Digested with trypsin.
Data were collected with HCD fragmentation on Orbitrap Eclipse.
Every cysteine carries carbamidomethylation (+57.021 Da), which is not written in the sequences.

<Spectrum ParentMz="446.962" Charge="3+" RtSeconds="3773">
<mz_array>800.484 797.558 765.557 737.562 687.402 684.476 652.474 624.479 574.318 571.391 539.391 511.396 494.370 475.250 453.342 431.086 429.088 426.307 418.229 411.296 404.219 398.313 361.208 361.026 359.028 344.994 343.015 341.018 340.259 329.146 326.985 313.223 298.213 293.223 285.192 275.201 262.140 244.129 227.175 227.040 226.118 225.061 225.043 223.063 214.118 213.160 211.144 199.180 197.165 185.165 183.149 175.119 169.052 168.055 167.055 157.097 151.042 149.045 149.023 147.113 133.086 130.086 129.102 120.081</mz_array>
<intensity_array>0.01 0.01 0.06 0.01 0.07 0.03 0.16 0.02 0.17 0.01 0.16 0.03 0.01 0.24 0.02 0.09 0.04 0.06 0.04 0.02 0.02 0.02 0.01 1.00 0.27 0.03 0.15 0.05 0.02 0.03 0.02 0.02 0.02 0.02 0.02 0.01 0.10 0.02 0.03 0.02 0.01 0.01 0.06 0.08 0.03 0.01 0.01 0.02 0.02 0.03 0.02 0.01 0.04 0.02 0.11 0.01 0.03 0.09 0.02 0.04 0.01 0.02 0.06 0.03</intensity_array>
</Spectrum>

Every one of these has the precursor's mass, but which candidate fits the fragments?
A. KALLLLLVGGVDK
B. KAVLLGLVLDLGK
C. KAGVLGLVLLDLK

The answer is A, KALLLLLVGGVDK. Count of matched b and y ions: 13 for A, 1 for B and 1 for C.

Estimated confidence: 0.99
Ion assignments: y1 at 147.11; y2 at 262.14; y3 at 361.21; y4 at 418.23; y5 at 475.25; y6 at 574.32; y7 at 687.40; y8 at 800.48; b3 at 313.22; b4 at 426.31; b5 at 539.39; b6 at 652.47; b7 at 765.56; y1-H2O at 129.10; y1-NH3 at 130.09; y2-H2O at 244.13; a4 at 398.31; a5 at 511.40; a6 at 624.48; a7 at 737.56; internal-VGG at 214.12; internal-ALL at 298.21; internal-GGVD at 329.15; internal-LLL at 340.26; internal-ALLL at 411.30; internal-LLLL at 453.34